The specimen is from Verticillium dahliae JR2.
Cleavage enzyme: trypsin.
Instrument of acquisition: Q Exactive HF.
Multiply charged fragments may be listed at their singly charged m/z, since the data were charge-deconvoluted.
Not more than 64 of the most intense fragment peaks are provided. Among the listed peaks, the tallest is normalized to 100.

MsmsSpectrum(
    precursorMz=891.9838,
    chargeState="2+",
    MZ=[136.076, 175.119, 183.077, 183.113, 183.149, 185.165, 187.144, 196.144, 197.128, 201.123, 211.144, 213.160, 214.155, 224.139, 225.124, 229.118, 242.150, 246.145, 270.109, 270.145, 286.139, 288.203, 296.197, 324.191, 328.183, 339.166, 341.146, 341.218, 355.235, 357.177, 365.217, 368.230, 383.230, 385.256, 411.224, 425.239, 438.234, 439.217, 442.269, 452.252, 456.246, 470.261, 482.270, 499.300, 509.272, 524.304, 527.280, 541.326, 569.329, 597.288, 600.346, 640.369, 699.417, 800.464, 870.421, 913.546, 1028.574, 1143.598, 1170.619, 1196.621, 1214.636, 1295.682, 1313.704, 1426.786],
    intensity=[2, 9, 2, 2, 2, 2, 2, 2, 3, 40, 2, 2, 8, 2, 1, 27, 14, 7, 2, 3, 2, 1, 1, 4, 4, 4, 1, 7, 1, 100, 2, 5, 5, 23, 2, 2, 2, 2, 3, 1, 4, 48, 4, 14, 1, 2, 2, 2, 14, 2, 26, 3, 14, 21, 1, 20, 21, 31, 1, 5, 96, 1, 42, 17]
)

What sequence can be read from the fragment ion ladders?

The uncharged mass of the precursor at m/z 891.9838 (2+) is 1781.953 Da.

Starting from water plus a proton (19.018), the y series reads from the C-terminus:
y1 175.119: +156.101 = R
y2 288.203: +113.084 = L/I
y3 385.256: +97.053 = P
y4 499.300: +114.044 = N
y5 600.346: +101.046 = T
y6 699.417: +99.071 = V
y7 800.464: +101.047 = T
y8 913.546: +113.082 = L/I
y9 1028.574: +115.028 = D
y10 1143.598: +115.024 = D
y11 1214.636: +71.038 = A
y12 1313.704: +99.068 = V
y13 1426.786: +113.082 = L/I
Delta (MH+ - last y): 356.17 = an open gap

b series, N-terminal end first, starting from the mass of a proton (1.007):
b2 229.118: +228.111 = maybe D + L/I, or E + V, or M + P; order not shown
b3 357.177: +128.059 = Q
b4 470.261: +113.084 = L/I
b5 569.329: +99.068 = V
b6 640.369: +71.040 = A
b8 870.421: +230.052 = perhaps D + D

Putting the steps together: [gap 228.111]QLVADDLTVTNPLR. This is not a full sequence. Any L could be I.

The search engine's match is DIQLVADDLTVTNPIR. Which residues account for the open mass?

DI weighs 228.111, for the gap of 228.111.
Its calculated mass is 1781.952 Da, and the precursor gives 1781.953.

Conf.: confident, 99%
Peak annotations: y1 175.119, y2 288.203, y3 385.256, y4 499.300, y5 600.346, y6 699.417, y7 800.464, y8 913.546, y9 1028.574, y10 1143.598, y11 1214.636, y12 1313.704, y13 1426.786, b2 229.118, b3 357.177, b4 470.261, b5 569.329, b6 640.369, b8 870.421, y3-NH3 368.230, y4-NH3 482.270, y11-H2O 1196.621, b3-H2O 339.166, b4-H2O 452.252, a2 201.123, a4 442.269, internal PI-CO 183.149, internal LV-CO 185.165, internal PI 211.144, internal LV 213.160, internal IQ-CO 214.155, internal IQ 242.150, internal VAD 286.139, internal QLV 341.218, internal IQL 355.235